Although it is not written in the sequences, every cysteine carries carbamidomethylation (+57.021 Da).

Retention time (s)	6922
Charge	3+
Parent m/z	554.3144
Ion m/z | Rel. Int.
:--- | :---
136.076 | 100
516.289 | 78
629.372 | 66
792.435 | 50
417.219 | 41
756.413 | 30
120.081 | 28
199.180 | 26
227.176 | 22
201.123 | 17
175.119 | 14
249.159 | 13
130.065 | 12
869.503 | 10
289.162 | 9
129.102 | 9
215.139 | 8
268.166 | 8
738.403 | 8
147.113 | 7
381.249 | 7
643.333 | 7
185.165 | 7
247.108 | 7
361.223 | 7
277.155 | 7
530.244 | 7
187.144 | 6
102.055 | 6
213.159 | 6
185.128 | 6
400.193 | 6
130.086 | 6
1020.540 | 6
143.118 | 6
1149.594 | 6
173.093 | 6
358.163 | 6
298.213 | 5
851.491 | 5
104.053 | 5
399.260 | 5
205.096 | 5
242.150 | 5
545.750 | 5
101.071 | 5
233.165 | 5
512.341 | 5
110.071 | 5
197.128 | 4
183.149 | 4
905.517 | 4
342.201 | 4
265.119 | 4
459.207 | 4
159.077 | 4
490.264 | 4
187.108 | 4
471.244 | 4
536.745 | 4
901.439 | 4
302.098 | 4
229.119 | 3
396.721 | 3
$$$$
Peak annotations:
y1 +R 175.119
y2 +N 289.162
y3 +Q 417.219
y4 +V 516.289
y5 +L 629.372
y6 +Y 792.435
y6^2 396.721
y7 +I 905.517
y8 +D 1020.540
y9 +E 1149.594
b2 +IL 227.176
b3 +A 298.213
b4 +T 399.260
b5 +L 512.341
b7 +ED 756.413
b8 +I 869.503
y3-NH3 400.193
b4-H2O 381.249
b7-H2O 738.403
b8-H2O 851.491
a2 199.180
internal AT 173.093
internal LA 185.128
internal LV-CO 185.165
internal TL-CO 187.144
internal TL-H2O 197.128
internal DI-CO 201.123
internal LV 213.159
internal TL 215.139
internal DI 229.119
internal IY-CO 249.159
internal IY 277.155
internal LED 358.163
internal TLED 459.207
internal LEDI 471.244
imm. Q 101.071
imm. E 102.055
imm. Y 136.076
Candidate sequences: {"ILATLEDIYLVQNR": "very high"}
Mods: none | Precursor error: +1.1 ppm | Explained intensity: 79% | Backbone bonds with an ion: 12 of 13 | Precursor neutral mass: 1659.921 Da | Order not fixed by the main ion series: none

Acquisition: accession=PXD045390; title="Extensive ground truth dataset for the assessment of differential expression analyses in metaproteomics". For digestion, trypsin was used. Instrument: Orbitrap Exploris 480, HCD.